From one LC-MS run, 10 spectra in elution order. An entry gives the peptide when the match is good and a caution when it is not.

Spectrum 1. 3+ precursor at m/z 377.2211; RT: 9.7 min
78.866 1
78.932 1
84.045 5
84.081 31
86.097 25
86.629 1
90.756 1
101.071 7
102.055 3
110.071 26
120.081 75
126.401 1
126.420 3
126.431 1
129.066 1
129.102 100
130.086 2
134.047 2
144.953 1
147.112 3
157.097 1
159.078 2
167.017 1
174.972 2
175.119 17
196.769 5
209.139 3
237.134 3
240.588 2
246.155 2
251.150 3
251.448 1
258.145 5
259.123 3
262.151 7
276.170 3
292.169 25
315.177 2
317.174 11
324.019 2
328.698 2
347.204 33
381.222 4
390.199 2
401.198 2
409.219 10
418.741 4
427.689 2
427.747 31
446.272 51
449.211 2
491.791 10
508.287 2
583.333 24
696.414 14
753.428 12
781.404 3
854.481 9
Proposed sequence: FKTGLHVTAR
Estimated probability: 99%
Modified residues: none; Chemical formula: C51H84N16O13; Precursor mass error: +1.0 ppm; Backbone bonds with an ion: 9 of 9; Organism: Sordaria macrospora; Cleavage: one end was not made by the enzyme; Order taken from the database: none
Peak labels: y1 +R = 175.12; y2 +A = 246.16; y3 +T = 347.20; y4 +V = 446.27; y5 +H = 583.33; y5++ = 292.17; y6 +L = 696.41; y7 +G = 753.43; y8 +T = 854.48; y8++ = 427.75; y9++ +K = 491.79; b2 +FK = 276.17; y8-H2O++ = 418.74; int TG = 159.08; int HV-CO = 209.14; int HV = 237.13; int LH = 251.15; int TGLH = 409.22; immonium K-NH3 = 84.08; immonium L/I = 86.10; immonium H = 110.07; immonium F = 120.08

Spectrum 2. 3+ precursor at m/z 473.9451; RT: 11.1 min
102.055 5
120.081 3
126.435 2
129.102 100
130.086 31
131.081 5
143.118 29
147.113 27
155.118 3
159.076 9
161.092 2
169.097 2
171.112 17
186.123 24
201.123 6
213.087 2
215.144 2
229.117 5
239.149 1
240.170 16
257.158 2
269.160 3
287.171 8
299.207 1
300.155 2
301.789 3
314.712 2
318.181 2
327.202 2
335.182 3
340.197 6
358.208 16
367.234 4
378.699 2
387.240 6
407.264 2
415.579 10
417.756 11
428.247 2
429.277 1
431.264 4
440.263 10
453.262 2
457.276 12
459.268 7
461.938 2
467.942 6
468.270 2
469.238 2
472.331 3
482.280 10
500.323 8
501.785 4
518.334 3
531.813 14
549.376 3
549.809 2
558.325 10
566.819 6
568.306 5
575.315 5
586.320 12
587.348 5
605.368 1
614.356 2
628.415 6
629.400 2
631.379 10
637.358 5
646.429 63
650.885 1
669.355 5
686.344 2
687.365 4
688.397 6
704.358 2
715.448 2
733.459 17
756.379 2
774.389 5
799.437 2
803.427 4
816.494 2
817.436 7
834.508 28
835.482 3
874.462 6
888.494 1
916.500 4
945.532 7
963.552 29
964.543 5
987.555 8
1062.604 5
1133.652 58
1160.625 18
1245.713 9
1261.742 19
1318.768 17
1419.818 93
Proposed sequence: TGKAVETSPK[Methyl]FIK
Estimated probability: 90%
Modified residues: methylation on K10; Chemical formula: C65H110N16O19; Precursor mass error: +0.1 ppm; Backbone bonds with an ion: 12 of 12; Organism: Sordaria macrospora; Order taken from the database: none
Peak labels: y1 +K = 147.11; y3 +FI = 407.26; y4 +K[Methyl] = 549.38; y5 +P = 646.43; y6 +S = 733.46; y6++ = 367.23; y7 +T = 834.51; y7++ = 417.76; y8 +E = 963.55; y8++ = 482.28; y9++ +V = 531.81; y10 +A = 1133.65; y11 +K = 1261.74; y11++ = 631.38; y12 +G = 1318.77; y12+++ = 440.26; b2 +TG = 159.08; b3 +K = 287.17; b4 +A = 358.21; b5 +V = 457.28; b6 +E = 586.32; b7 +T = 687.37; b8 +S = 774.39; b11 +PK[Methyl]F = 1160.63; b12++ +I = 637.36; y1-H2O = 129.10; y1-NH3 = 130.09; y5-NH3 = 629.40; y6-H2O = 715.45; y7-H2O = 816.49; y8-H2O = 945.53; y10-H2O++ = 558.33; y12-H2O++ = 650.89; b3-H2O = 269.16; b4-H2O = 340.20; b6-H2O = 568.31; b7-H2O = 669.36; b7-H2O++ = 335.18; b8-H2O = 756.38; b8-H2O++ = 378.70; a2 = 131.08; p-H2O+++ = 467.94; p-NH3+++ = 468.27; p = 1419.82; int AV-CO = 143.12; int AV = 171.11; int GK = 186.12; int VE-CO = 201.12; int VE = 229.12; int PK[Methyl] = 240.17; int GKA = 257.16; int KAV = 299.21; int AVE = 300.16; int SPK[Methyl] = 327.20; int PK[Methyl]F = 387.24; int KAVE = 428.25; int PK[Methyl]FI = 500.32; immonium E = 102.06; immonium F = 120.08

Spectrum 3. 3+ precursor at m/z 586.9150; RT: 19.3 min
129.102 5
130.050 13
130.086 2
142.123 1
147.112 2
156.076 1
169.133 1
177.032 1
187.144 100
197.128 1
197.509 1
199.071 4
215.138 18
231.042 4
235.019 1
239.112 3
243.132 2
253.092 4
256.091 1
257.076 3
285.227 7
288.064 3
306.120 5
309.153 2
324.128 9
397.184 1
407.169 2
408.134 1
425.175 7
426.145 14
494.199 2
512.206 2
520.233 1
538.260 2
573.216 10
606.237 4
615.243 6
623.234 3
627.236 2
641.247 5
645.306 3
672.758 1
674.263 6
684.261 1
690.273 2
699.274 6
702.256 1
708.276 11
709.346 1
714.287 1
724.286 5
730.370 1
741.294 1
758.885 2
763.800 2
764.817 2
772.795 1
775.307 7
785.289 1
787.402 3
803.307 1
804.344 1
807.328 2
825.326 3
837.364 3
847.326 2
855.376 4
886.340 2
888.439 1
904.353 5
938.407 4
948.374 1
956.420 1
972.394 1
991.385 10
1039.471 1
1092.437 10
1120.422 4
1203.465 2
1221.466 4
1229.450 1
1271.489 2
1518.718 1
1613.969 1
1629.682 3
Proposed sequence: TLADHTSETTFC[Glutathione]K
Estimated probability: 90%
Modified residues: glutathionylation on C12; Chemical formula: C71H111N19O29S2; Precursor mass error: -0.3 ppm; Backbone bonds with an ion: 7 of 12; Organism: Sordaria macrospora; Order taken from the database: T1-L2, A3-H5, S7-E8, F11-C12
Peak labels: y1 +K = 147.11; y3 +FC[Glutathione] = 702.26; y4 +T = 803.31; y5 +T = 904.35; y7 +SE = 1120.42; y8 +T = 1221.47; y11++ +ADH = 772.80; b2 +TL = 215.14; b5 +ADH = 538.26; b8 +TSE = 855.38; b9 +T = 956.42; y1-H2O = 129.10; y1-NH3 = 130.09; y4-H2O = 785.29; y5-H2O = 886.34; y8-H2O = 1203.47; y11-H2O++ = 763.80; b2-H2O = 197.13; b8-H2O = 837.36; b9-H2O = 938.41; b10-H2O = 1039.47; b10-H2O++ = 520.23; a2 = 187.14; int HT = 239.11; int DH = 253.09; int ADH = 324.13; int ADHT = 425.18

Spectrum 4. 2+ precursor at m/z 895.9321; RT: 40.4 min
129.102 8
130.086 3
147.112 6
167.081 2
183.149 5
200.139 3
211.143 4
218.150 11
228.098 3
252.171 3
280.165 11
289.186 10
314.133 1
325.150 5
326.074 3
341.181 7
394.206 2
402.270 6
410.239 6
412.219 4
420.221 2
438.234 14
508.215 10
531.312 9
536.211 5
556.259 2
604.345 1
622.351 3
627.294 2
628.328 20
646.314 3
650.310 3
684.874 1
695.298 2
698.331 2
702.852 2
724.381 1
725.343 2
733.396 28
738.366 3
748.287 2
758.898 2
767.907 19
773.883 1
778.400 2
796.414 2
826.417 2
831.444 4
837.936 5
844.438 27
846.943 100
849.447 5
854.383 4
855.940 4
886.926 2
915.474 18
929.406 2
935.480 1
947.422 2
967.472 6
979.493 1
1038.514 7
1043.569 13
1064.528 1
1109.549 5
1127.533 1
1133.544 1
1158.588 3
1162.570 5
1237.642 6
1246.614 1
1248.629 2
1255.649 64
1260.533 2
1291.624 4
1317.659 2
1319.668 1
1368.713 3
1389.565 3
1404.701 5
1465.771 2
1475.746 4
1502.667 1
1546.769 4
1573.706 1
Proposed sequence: TGS[Phospho]PLPDKAPTDELAAK
Estimated probability: 99%
Modified residues: phosphorylation on S3; Chemical formula: C74H124N19O30P; Precursor mass error: -0.1 ppm; Backbone bonds with an ion: 12 of 16; Organism: Sordaria macrospora; Order taken from the database: T1-S3, P10-D12
Peak labels: y1 +K = 147.11; y2 +A = 218.15; y3 +A = 289.19; y4 +L = 402.27; y5 +E = 531.31; y8 +PTD = 844.44; y9 +A = 915.47; y10 +K = 1043.57; y11 +D = 1158.59; y12 +P = 1255.65; y12++ = 628.33; y13++ +L = 684.87; y14 +P = 1465.77; y14++ = 733.40; b3 +TGS[Phospho] = 326.07; b5 +PL = 536.21; b7 +PD = 748.29; b9 +KA = 947.42; b13++ = 695.30; b14 +L = 1502.67; b15 +A = 1573.71; y1-H2O = 129.10; y1-NH3 = 130.09; y2-H2O = 200.14; y12-H2O = 1237.64; y15-H3PO4++ = 767.91; y16-H3PO4++ = 796.41; b3-H3PO4 = 228.10; b4-H3PO4 = 325.15; b5-H3PO4 = 438.23; b7-H3PO4 = 650.31; b8-H3PO4 = 778.40; b9-H3PO4 = 849.45; b9-H2O = 929.41; b12-H3PO4 = 1162.57; b13-H3PO4 = 1291.62; b13-H3PO4++ = 646.31; b14-H3PO4 = 1404.70; b14-H3PO4++ = 702.85; b15-H3PO4 = 1475.75; b15-H3PO4++ = 738.37; b16-H3PO4 = 1546.77; b16-H3PO4++ = 773.88; a5 = 508.22; p-H3PO4++ = 846.94; p-H2O++ = 886.93; int PL-CO = 183.15; int PL = 211.14; int PTD = 314.13; int PDK = 341.18; int PDKA = 412.22; int PTDEL = 556.26; int PLPDKA = 622.35; int PTDELA = 627.29

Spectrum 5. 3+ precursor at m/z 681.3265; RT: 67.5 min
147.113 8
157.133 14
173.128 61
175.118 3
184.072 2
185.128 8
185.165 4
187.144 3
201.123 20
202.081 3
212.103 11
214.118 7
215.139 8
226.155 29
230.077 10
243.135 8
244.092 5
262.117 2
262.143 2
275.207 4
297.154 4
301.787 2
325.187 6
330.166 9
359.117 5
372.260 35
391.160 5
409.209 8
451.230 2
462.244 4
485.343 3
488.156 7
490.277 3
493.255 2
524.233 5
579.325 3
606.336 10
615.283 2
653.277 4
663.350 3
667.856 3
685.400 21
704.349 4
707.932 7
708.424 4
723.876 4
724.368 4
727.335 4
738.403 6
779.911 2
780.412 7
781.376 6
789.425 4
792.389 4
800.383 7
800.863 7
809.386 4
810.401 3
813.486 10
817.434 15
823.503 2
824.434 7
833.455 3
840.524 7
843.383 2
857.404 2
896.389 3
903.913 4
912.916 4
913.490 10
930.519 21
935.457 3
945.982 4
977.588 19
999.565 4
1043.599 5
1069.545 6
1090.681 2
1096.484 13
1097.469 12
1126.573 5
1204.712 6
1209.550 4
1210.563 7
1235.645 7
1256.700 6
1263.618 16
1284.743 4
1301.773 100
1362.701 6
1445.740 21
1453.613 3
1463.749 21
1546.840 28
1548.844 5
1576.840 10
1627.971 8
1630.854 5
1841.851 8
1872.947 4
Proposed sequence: SLELFNEIAEDKEN[Deamidated]FDK
Estimated probability: 98%
Modified residues: deamidation on N14; Chemical formula: C90H136N20O34; Precursor mass error: +2.4 ppm; Backbone bonds with an ion: 12 of 16; Organism: Sordaria macrospora; Order taken from the database: S1-L2, L4-N6, A9-E10
Peak labels: y1 +K = 147.11; y2 +D = 262.14; y3 +F = 409.21; y4 +N[Deamidated] = 524.23; y5 +E = 653.28; y6 +K = 781.38; y7 +D = 896.39; y9 +AE = 1096.48; y10 +I = 1209.55; y15 = 1841.85; b2 +SL = 201.12; b3 +E = 330.17; b6 +LFN = 704.35; y15-NH3++ = 912.92; a2 = 173.13

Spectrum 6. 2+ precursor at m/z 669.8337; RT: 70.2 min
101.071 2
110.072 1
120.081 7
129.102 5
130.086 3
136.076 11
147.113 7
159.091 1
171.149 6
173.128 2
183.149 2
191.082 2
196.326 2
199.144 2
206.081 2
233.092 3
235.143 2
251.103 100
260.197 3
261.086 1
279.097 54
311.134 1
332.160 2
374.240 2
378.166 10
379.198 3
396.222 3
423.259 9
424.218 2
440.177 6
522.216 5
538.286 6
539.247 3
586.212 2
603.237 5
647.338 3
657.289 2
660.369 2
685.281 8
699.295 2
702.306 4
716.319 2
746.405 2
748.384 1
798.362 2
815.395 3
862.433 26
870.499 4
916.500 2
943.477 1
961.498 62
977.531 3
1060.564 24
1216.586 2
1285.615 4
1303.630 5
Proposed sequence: DYVVNN[Ammonia-loss]IDYLK
Estimated probability: 50%
Close rivals: DYVVN[Ammonia-loss]NIDYLK, 20%
Peak labels for the leading candidate: y1 +K = 147.11; y2 +L = 260.20; y3 +Y = 423.26; y4 +D = 538.29; y6 +N[Ammonia-loss]I = 748.38; y7 +N = 862.43; y8 +V = 961.50; y9 +V = 1060.56; b2 +DY = 279.10; b3 +V = 378.17; y1-H2O = 129.10; y1-NH3 = 130.09; b2-H2O = 261.09; a2 = 251.10; int VV-CO = 171.15; int VV = 199.14; int VNN[Ammonia-loss] = 311.13; int VNN[Ammonia-loss]I = 424.22; int NN[Ammonia-loss]ID = 440.18; immonium Y = 136.08

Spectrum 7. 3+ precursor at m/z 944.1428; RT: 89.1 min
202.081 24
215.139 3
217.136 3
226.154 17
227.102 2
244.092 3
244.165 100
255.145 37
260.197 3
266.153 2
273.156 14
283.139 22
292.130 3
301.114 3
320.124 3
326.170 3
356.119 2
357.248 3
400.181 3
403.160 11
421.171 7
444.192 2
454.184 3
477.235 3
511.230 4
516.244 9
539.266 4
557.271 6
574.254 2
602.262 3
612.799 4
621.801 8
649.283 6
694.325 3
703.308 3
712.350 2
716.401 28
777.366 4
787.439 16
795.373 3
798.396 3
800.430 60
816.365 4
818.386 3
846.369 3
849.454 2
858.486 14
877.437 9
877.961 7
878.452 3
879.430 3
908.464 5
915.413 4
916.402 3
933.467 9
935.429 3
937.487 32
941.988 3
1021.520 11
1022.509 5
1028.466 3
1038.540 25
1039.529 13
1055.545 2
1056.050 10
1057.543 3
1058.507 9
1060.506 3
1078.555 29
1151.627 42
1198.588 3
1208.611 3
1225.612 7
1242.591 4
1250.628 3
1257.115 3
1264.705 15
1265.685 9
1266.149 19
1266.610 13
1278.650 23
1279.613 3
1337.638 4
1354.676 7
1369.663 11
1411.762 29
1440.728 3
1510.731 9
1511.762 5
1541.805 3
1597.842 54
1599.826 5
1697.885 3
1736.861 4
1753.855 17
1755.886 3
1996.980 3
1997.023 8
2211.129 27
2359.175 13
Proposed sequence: GGSVN[Deamidated]GFTLDQGVGEFILTHPNMTIPK
Estimated probability: 40%
Close rivals: GGSVNGFTLDQ[Deamidated]GVGEFILTHPNMTIPK, 10%
Peak labels for the leading candidate: y2 +PK = 244.17; y3 +I = 357.25; y7 = 800.43; y8 +H = 937.49; y9 +T = 1038.54; y10 +L = 1151.63; y11 +I = 1264.71; y12 +F = 1411.76; y14 +GE = 1597.84; y18 = 1997.02; y19++ +L = 1055.55; y20 +T = 2211.13; b3 +GGS = 202.08; y2-H2O = 226.15; y9-NH3 = 1021.52; y23-NH3++ = 1257.12; b4-H2O = 283.14; b7-H2O = 602.26; b8-H2O = 703.31; int TL = 215.14; int DQ = 244.09; int DQG = 301.11; int N[Deamidated]GF = 320.12; int DQGV = 400.18; int N[Deamidated]GFT = 421.17; int PNMT = 444.19; int FTLD = 477.24; int PNMTI = 557.27

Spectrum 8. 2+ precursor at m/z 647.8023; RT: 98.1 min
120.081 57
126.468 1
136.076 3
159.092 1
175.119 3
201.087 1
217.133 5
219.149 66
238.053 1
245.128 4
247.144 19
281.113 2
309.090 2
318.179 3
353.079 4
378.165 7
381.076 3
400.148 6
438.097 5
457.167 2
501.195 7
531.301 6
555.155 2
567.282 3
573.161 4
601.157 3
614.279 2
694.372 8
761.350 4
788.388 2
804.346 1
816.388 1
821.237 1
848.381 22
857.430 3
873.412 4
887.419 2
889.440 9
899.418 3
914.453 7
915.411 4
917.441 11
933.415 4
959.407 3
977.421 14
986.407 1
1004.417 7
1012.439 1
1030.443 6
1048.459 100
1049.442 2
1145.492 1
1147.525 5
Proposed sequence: unassigned

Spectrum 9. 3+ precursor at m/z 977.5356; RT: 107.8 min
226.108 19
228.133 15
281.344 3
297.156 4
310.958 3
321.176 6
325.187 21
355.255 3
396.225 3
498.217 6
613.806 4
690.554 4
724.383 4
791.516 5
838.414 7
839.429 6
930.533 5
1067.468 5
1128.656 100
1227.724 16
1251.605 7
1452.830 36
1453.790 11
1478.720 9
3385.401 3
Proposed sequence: QVPIN[Deamidated]GDILNGNGIAPQVPTGLINLVSSK via the M+1 peak
Estimated probability: 70%
Close rivals: QVPINGDILN[Deamidated]GNGIAPQVPTGLINLVSSK via the M+1 peak, 10%; QVPINGDILNGN[Deamidated]GIAPQVPTGLINLVSSK via the M+1 peak, 10%
Organism: Sordaria macrospora
Peak labels for the leading candidate: y3 +SSK = 321.18; y11 = 1128.66; y12 +V = 1227.72; y14 +PQ = 1452.83; b2 +QV = 228.13; b3 +P = 325.19; int APQ = 297.16; int PIN[Deamidated]GD = 498.22

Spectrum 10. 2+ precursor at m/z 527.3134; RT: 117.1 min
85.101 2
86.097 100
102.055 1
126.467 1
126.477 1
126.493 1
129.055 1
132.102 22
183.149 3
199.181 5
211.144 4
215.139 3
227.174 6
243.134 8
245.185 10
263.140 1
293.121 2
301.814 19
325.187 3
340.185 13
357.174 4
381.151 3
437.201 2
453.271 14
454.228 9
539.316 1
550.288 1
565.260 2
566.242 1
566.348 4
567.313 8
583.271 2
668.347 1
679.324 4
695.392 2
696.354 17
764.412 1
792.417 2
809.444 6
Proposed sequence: IENPLELLL
Estimated probability: 99%
Modified residues: none; Chemical formula: C49H84N10O15; Precursor mass error: +0.5 ppm; Backbone bonds with an ion: 7 of 8; Organism: Sordaria macrospora; Cleavage: one end was not made by the enzyme; Order taken from the database: I1-E2
Peak labels: y1 +L = 132.10; y2 +L = 245.19; b2 +IE = 243.13; b3 +N = 357.17; b4 +P = 454.23; b5 +L = 567.31; b6 +E = 696.35; b7 +L = 809.44; y2-H2O = 227.17; b4-NH3 = 437.20; b5-NH3 = 550.29; b6-NH3 = 679.32; b7-NH3 = 792.42; a2 = 215.14; a5 = 539.32; int PL-CO = 183.15; int PL = 211.14; int NPL = 325.19; int PLE = 340.19; int PLEL = 453.27; immonium L/I = 86.10; immonium E = 102.06

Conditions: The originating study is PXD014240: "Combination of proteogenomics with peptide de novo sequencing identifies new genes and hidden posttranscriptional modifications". Sample organism: Sordaria macrospora. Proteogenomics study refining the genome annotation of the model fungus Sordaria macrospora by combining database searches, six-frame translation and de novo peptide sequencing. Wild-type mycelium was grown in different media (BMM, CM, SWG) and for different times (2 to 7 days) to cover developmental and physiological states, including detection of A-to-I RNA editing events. Recorded for this sample: strain: R19027 (wild type); genotype: wild type; genome: PRJNA391581; material: mycelium; time: 7 days; medium: BMM liquid medium; method: trypsin digestion, pH 8. Protein cleavage by trypsin.